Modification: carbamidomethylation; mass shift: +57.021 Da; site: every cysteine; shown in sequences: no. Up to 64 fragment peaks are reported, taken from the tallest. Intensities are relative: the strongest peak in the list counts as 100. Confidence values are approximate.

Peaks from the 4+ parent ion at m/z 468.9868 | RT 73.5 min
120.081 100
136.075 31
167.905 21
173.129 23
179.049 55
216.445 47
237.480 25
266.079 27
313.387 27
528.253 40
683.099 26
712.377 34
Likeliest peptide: FLHDYEGTVVAITHDR
Match probability: 0.60
Observed mass: 1871.918 Da
Annotated peaks: y4 (528.25), y6 (712.38), imm. F (120.08), imm. Y (136.08)

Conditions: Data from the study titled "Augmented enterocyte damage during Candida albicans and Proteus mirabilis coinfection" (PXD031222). Species in the dataset: Candida albicans and Proteus mirabilis HI4320. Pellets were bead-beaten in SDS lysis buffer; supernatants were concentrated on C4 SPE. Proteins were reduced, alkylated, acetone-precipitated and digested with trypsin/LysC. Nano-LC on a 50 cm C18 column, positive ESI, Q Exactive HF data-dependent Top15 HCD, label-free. Sample details: strain: HI4320; medium: KBM cell culture medium; treatment: none (unconditioned medium); time: 5 h. The digestion used trypsin. Spectra were acquired on Q Exactive HF.